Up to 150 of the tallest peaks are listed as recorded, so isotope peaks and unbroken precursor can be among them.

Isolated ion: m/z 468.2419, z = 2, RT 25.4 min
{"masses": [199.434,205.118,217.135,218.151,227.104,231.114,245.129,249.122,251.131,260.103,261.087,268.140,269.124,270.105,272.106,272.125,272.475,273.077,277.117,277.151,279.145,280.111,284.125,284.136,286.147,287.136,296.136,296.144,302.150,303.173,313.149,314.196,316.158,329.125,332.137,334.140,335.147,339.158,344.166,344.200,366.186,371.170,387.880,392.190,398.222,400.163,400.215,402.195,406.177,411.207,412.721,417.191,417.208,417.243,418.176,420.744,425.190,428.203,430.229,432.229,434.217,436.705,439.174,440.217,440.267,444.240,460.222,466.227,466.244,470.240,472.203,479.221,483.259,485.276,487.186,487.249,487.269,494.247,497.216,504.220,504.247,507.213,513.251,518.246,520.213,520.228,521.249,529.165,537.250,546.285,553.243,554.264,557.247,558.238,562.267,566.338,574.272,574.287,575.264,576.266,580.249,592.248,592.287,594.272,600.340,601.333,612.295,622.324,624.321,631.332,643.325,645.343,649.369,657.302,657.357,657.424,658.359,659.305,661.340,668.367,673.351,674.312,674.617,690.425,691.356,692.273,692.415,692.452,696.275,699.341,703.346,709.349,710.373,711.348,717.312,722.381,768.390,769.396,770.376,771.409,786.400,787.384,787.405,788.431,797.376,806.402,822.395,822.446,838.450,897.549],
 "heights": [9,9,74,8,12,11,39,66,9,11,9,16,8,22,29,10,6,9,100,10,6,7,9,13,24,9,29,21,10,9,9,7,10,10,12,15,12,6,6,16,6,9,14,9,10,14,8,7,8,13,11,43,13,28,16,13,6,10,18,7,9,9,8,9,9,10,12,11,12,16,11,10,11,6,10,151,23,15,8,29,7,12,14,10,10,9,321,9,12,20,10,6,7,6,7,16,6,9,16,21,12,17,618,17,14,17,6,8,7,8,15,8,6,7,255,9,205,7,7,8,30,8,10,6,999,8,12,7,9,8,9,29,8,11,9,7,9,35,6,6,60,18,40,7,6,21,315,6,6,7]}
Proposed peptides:
1. LMVASMQR - 0.99
PTMs: none; Formula: C38H70N12O11S2; Intensity explained: 53%; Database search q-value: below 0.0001; Protein's organism: Caulobacter vibrioides; Order taken from the database: M6-R8
Fragment assignments: 217.14 is a2; 231.11 is int(MV); 245.13 is b2; 286.15 is y2-NH3; 302.15 is int(MVA); 344.20 is b3; 417.19 is y3-NH3; 418.18 is int(ASMQ); 434.22 is y3; 504.22 is y4-NH3; 521.25 is y4; 574.27 is y5-H2O; 575.26 is y5-NH3; 592.29 is y5; 691.36 is y6; 822.40 is y7
Probably co-isolated: FEGLGPDAK [z=2] - 218.15 is y2; 277.12 is b2; 334.14 is b3; 430.23 is y4; 487.25 is y5; 504.25 is b5; 657.36 is y7; 786.40 is y8

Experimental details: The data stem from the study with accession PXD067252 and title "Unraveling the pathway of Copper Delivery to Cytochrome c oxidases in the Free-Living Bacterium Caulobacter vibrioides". The sample comes from Caulobacter vibrioides NA1000. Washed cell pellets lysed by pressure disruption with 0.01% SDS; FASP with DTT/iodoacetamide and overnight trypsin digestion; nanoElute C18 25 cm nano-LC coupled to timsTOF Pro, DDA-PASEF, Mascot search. The digest was prepared with trypsin. The mass spectrometer was timsTOF Pro.